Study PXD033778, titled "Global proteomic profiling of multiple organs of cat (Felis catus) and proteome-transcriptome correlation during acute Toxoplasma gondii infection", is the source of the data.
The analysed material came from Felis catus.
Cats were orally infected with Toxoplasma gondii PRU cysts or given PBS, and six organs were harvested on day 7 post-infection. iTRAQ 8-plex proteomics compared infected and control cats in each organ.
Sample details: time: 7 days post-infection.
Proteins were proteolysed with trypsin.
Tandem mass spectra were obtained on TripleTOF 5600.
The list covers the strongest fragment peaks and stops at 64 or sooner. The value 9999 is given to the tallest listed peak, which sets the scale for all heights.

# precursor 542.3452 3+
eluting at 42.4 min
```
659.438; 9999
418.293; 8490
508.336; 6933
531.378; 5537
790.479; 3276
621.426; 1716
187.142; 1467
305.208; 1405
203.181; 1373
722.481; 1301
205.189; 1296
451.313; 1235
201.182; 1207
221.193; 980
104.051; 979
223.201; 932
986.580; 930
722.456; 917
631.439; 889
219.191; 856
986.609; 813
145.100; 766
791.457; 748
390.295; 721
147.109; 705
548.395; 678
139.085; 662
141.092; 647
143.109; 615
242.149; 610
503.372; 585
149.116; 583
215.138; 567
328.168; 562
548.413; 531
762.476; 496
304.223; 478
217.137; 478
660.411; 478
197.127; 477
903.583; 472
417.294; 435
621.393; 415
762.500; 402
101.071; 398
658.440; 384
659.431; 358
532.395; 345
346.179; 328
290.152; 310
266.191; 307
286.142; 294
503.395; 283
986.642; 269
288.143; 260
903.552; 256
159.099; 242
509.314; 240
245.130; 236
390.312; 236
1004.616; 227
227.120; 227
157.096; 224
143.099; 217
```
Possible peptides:
#1 [+304.2054]-LLQMLTLGK[+304.2054], high
PTMs: an iTRAQ 8-plex tag on the N-terminus and an iTRAQ 8-plex tag on K9; Elemental formula: C60[13C]14H133N17[15N]2O18S; Calculated monoisotopic mass: 1624.0207 Da; Precursor error: -4.3 ppm; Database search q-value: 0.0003; Precursor neutral mass: 1624.014 Da; Residues whose order the peaks leave open: none
Peak identities: {"451.313": "y1", "508.336": "y2", "621.426": "y3", "722.481": "y4", "418.293": "b1", "531.378": "b2", "659.438": "b3", "790.479": "b4", "903.552": "b5", "1004.616": "b6", "986.609": "b6-18", "390.295": "a1", "503.395": "a2", "631.439": "a3", "187.142": "internal-LT-28", "197.127": "internal-LT-18", "215.138": "internal-LT", "217.137": "internal-ML-28", "242.149": "internal-LQ", "245.130": "internal-ML", "328.168": "internal-MLT-18", "346.179": "internal-MLT", "101.071": "Imm-Q", "104.051": "Imm-M"}